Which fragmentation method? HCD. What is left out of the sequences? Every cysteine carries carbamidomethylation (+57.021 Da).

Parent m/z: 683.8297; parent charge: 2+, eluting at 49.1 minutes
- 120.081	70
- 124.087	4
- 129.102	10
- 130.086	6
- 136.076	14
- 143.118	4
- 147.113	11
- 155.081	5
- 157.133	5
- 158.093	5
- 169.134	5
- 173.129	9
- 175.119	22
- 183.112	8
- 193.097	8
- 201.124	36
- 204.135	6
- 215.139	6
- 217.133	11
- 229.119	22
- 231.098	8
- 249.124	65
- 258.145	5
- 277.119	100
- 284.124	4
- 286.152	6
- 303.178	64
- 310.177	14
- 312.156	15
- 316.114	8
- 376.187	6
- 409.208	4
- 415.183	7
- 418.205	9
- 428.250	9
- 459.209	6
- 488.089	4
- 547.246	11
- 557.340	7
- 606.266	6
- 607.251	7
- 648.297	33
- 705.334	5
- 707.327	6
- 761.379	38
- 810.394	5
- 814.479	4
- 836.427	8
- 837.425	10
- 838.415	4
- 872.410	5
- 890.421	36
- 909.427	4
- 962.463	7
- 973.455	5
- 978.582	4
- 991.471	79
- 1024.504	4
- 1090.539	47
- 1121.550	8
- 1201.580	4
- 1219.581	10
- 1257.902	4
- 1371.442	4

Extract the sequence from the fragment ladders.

Converting the precursor at m/z 683.8297 (2+) to neutral mass gives 1365.645 Da.

Series: y; read from: C-terminus; start: water plus a proton (19.018):
y1 175.119: +156.101 = R
y2 303.178: +128.059 = Q
y3 418.205: +115.027 = D
y4 547.246: +129.041 = E
y5 648.297: +101.051 = T
y6 761.379: +113.082 = L/I
y7 890.421: +129.042 = E
y8 991.471: +101.050 = T
y9 1090.539: +99.068 = V
y10 1219.581: +129.042 = E
Final y -> MH+: 147.07 = F

The b-ion series, read from the N-terminus, with a start of 1.007 (one proton):
b2 277.119: +276.112 = a gap consistent with E + F
b3 376.187: +99.068 = V

The assignment is FEVTELTEDQR, and calculation gives its mass as 1365.641 Da. Note that the steps do not separate L from I.

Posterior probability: 99%
Fragment annotation: 277.119 [b2] | 991.471 [y8] | 120.081 [immonium F] | 249.124 [a2] | 303.178 [y2] | 1090.539 [y9] | 761.379 [y6] | 201.124 [VT internal] | 890.421 [y7] | 648.297 [y5] | 229.119 [EV internal] | 175.119 [y1] | 547.246 [y4] | 1219.581 [y10] | 173.129 [VT-CO internal] | 418.205 [y3] | 231.098 [TE internal] | 183.112 [VT-H2O internal] | 376.187 [b3] | 215.139 [LT internal] | 459.209 [EVTE internal] | 286.152 [y2-NH3] | 158.093 [y1-NH3] | 973.455 [y8-H2O] | 872.410 [y7-H2O] | 1201.580 [y10-H2O]